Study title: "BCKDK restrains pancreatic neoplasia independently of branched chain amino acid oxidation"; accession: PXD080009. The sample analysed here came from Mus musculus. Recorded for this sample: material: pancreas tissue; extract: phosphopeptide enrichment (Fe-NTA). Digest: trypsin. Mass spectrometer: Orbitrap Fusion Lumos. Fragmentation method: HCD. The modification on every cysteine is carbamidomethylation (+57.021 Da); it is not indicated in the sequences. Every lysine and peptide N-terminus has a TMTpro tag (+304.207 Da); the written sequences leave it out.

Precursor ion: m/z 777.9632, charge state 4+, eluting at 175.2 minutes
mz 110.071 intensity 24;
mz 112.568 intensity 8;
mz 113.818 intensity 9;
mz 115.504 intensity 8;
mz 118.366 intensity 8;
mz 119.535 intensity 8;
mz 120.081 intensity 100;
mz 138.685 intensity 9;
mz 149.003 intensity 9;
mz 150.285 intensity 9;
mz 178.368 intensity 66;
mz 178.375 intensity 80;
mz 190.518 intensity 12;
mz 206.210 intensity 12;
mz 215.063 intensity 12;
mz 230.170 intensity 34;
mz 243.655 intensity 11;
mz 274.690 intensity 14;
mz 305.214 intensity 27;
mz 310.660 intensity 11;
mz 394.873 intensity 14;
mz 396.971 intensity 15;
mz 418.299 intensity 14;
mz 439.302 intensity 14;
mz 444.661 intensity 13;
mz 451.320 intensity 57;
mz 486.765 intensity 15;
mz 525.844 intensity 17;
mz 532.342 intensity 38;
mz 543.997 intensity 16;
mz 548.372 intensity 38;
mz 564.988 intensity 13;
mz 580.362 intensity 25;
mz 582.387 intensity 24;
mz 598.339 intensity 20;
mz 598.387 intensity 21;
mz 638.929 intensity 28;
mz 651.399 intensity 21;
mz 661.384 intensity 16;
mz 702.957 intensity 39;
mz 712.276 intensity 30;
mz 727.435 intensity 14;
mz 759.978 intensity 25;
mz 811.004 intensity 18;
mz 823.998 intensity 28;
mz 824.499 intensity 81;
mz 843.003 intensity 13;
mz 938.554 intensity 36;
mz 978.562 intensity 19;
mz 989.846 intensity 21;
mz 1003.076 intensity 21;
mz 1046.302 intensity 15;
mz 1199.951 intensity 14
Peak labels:
b(10)²⁺	824.50
y(1)	451.32
b(7)²⁺	702.96
b(12)²⁺	938.55
b(6)²⁺	638.93
cleaved tag	305.21
y(2)	580.36
b(9)²⁺	759.98
b(5)²⁺	582.39
y(3)	651.40
b(13)²⁺	1003.08
b(4)²⁺	525.84
Proposed peptides:
1. KLEALLQGGEVEEVILQAEK - 99%
Modified residues: only the fixed ones; Molecular formula: C121[13C]21H241N27[15N]6O42; Precursor error: -0.9 ppm; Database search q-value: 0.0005; Organism: Mus musculus; Order not shown by the fragments: K1-A4, V11-E12, V14-Q17